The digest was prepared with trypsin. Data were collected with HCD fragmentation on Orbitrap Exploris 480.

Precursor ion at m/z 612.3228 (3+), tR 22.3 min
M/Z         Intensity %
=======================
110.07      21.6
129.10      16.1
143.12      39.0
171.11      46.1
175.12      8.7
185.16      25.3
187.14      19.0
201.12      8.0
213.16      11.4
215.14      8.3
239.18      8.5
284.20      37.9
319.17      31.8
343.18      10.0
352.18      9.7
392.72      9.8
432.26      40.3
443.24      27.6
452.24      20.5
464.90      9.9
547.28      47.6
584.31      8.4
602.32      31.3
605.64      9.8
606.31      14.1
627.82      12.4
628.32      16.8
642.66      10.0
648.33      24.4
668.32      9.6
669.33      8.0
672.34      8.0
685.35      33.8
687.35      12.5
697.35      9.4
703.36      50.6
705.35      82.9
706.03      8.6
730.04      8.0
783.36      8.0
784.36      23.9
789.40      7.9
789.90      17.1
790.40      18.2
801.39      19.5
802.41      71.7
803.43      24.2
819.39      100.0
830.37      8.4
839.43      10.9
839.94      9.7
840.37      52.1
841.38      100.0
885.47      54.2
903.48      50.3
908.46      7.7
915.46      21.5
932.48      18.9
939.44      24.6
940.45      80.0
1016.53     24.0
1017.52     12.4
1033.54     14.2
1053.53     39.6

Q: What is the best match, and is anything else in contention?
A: KGTESVTVTLNGTDISGR - confident

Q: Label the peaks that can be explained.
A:
  175.12 y1
  187.14 internal TL-CO
  201.12 internal VT
  215.14 internal TL
  319.17 y3
  343.18 b7-H2O++
  352.18 b7++
  432.26 y4
  443.24 b9-H2O++
  452.24 b9++
  547.28 y5
  584.31 b6-H2O
  602.32 b6
  606.31 precursor-H2O+++
  648.33 y6
  685.35 b7-H2O
  687.35 y7-H2O
  703.36 b7
  705.35 y7
  801.39 y8-H2O
  802.41 b16++
  819.39 y8
  885.47 b9-H2O
  903.48 b9
  915.46 y9-NH3
  932.48 y9

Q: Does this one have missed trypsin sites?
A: The number of missed sites is 1: after K1.

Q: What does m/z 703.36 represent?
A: The ion b7 gives the peak at m/z 703.36; it corresponds to the first 7 residues (KGTESVT), charge 1+.

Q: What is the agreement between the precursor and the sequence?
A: Calculated m/z 612.3217 implies an error of +1.8 ppm.

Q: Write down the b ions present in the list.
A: b6, b7, b9 and b16.